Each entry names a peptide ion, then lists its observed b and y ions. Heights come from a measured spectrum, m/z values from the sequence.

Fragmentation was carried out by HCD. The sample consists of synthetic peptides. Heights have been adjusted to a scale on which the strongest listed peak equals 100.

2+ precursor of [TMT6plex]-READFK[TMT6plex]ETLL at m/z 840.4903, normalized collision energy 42
245.186:2 <y2>
386.271:30 <b1>
515.314:12 <b2>
586.351:10 <b3>
667.877:17 <b7++>
701.378:100 <b4>
718.401:8 <b8++>
774.943:4 <b9++>
848.446:8 <b5>
979.603:12 <y6>
1094.630:1 <y7>
1294.709:2 <y9>

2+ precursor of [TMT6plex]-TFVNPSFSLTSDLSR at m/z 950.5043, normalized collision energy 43
175.119:56 <y1>
262.151:13 <y2>
331.218:100 <b1>
375.235:89 <y3>
478.286:94 <b2>
490.262:10 <y4>
577.355:44 <b3>
678.342:6 <y6>
691.398:57 <b4>
791.426:4 <y7>
875.482:7 <b6>
878.458:7 <y8>
1025.526:3 <y9>
1109.583:4 <b8>
1112.558:4 <y10>
1209.611:19 <y11>
1323.654:5 <y12>

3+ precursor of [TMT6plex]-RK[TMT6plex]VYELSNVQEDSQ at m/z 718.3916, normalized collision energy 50
147.076:77 <y1>
234.108:31 <y2>
372.268:12 <b2++>
386.271:23 <b1>
421.802:6 <b3++>
503.334:19 <b4++>
567.855:100 <b5++>
624.397:25 <b6++>
667.913:23 <b7++>
724.935:65 <b8++>
1134.703:9 <b5>

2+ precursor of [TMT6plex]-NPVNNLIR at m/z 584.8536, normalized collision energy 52
175.119:51 <y1>
288.203:6 <y2>
344.213:100 <b1>
401.287:4 <y3>
441.266:14 <b2>
515.330:3 <y4>
540.334:16 <b3>
629.373:2 <y5>
654.377:19 <b4>
768.420:6 <b5>
825.494:2 <y7>

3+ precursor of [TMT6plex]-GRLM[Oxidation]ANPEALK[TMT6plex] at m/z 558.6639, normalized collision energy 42
222.150:29 <b2++>
245.184:2 <y2++>
278.692:5 <b3++>
287.192:4 <b1>
352.210:3 <b4++>
376.276:100 <y1>
387.728:2 <b5++>
393.750:16 <y5++>
443.293:6 <b2>
444.750:9 <b6++>
489.360:56 <y2>
493.276:2 <b7++>
556.377:2 <b3>
557.797:9 <b8++>
560.397:88 <y3>
593.316:4 <b9++>
689.440:27 <y4>
786.492:40 <y5>
888.492:2 <b6>
900.535:3 <y6>
971.572:2 <y7>
1114.588:1 <b8>

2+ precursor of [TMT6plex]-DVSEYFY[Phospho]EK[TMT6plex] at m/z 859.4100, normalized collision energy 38
345.197:100 <b1>
376.276:60 <y1>
444.266:41 <b2>
448.212:3 <y4++>
505.318:21 <y2>
531.298:30 <b3>
660.340:63 <b4>
748.348:23 <y3>
823.404:42 <b5>
895.416:20 <y4>
970.472:28 <b6>
1058.480:21 <y5>
1187.522:4 <y6>
1213.502:10 <b7>
1274.554:14 <y7>
1342.544:8 <b8>
1373.623:9 <y8>

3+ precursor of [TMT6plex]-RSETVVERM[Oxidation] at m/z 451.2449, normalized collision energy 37
166.053:39 <y1>
193.639:11 <b1++>
237.155:13 <b2++>
301.677:41 <b3++>
352.200:23 <b4++>
401.735:50 <b5++>
451.197:10 <y3>
451.269:76 <b6++>
473.303:7 <b2>
515.790:100 <b7++>
703.394:9 <b4>
802.462:30 <b5>
901.530:9 <b6>

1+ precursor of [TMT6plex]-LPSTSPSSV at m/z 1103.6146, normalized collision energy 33
205.118:2 <y2>
292.150:2 <y3>
343.254:100 <b1>
389.203:44 <y4>
440.307:6 <b2>
476.235:11 <y5>
527.339:15 <b3>
577.283:2 <y6>
628.387:29 <b4>
664.315:1 <y7>
715.419:51 <b5>
761.368:65 <y8>
899.504:5 <b7>
986.536:7 <b8>

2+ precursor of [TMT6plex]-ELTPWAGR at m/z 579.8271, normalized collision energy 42
175.119:54 <y1>
232.140:10 <y2>
303.178:10 <y3>
359.213:64 <b1>
472.297:43 <b2>
489.257:4 <y4>
573.345:100 <b3>
586.310:38 <y5>
687.357:10 <y6>
800.441:28 <y7>
856.477:12 <b5>
927.514:3 <b6>